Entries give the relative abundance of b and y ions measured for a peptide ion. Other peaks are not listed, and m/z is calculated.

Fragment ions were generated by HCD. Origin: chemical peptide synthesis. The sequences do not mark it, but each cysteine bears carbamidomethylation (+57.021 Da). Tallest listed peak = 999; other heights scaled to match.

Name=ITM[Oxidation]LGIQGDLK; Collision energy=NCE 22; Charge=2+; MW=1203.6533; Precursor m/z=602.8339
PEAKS
- 147.113 = 107 = y1
- 215.139 = 351 = b2
- 260.197 = 230 = y2
- 362.174 = 386 = b3
- 375.224 = 33 = y3
- 432.245 = 272 = y4
- 475.258 = 296 = b4
- 495.768 = 850 = y9^2
- 532.280 = 156 = b5
- 546.292 = 999 = y10^2
- 560.304 = 310 = y5
- 645.364 = 143 = b6
- 673.388 = 198 = y6
- 730.409 = 916 = y7
- 773.423 = 103 = b7
- 830.444 = 19 = b8
- 843.493 = 530 = y8
- 945.471 = 106 = b9
- 990.529 = 477 = y9
- 1058.555 = 48 = b10
- 1091.577 = 117 = y10

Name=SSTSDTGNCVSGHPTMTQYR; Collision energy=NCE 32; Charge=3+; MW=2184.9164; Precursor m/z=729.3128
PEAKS
- 175.071 = 145 = b2
- 175.119 = 60 = y1
- 276.119 = 25 = b3
- 338.182 = 28 = y2
- 363.151 = 9 = b4
- 448.718 = 62 = y7^2
- 466.241 = 30 = y3
- 478.178 = 19 = b5
- 517.248 = 42 = y8^2
- 545.759 = 29 = y9^2
- 567.289 = 85 = y4
- 579.226 = 15 = b6
- 589.275 = 155 = y10^2
- 638.809 = 80 = y11^2
- 698.329 = 58 = y5
- 718.824 = 154 = y12^2
- 775.846 = 112 = y13^2
- 799.377 = 66 = y6
- 804.356 = 363 = y14^2
- 854.880 = 382 = y15^2
- 896.429 = 999 = y7
- 912.394 = 256 = y16^2
- 955.910 = 289 = y17^2
- 1006.433 = 81 = y18^2
- 1033.488 = 84 = y8
- 1049.949 = 9 = y19^2
- 1090.510 = 135 = y9
- 1177.542 = 258 = y10
- 1276.610 = 58 = y11
- 1436.641 = 22 = y12
- 1550.684 = 7 = y13

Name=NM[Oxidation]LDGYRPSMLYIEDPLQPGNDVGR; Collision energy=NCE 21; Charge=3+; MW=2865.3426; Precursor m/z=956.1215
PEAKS
- 175.119 = 13 = y1
- 232.140 = 8 = y2
- 262.086 = 9 = b2
- 331.209 = 7 = y3
- 357.680 = 15 = y7^2
- 375.170 = 5 = b3
- 421.709 = 9 = y8^2
- 526.778 = 69 = y10^2
- 584.291 = 18 = y11^2
- 591.258 = 8 = b10^2
- 647.800 = 20 = b11^2
- 648.813 = 5 = y12^2
- 705.355 = 9 = y13^2
- 714.353 = 228 = y7
- 729.331 = 40 = b12^2
- 785.873 = 38 = b13^2
- 786.886 = 9 = y14^2
- 842.411 = 36 = y8
- 843.428 = 15 = y15^2
- 850.395 = 37 = b14^2
- 866.383 = 10 = b7
- 907.908 = 61 = b15^2
- 955.496 = 999 = y9
- 1012.976 = 34 = b17^2
- 1052.548 = 71 = y10
- 1077.006 = 137 = b18^2
- 1167.575 = 40 = y11
- 1181.508 = 6 = b10
- 1246.597 = 8 = y22^2
- 1294.592 = 9 = b11
- 1296.618 = 28 = y12
- 1303.139 = 12 = y23^2
- 1409.702 = 8 = y13
- 1457.655 = 14 = b12
- 1570.739 = 14 = b13
- 1699.782 = 13 = b14
- 1814.809 = 29 = b15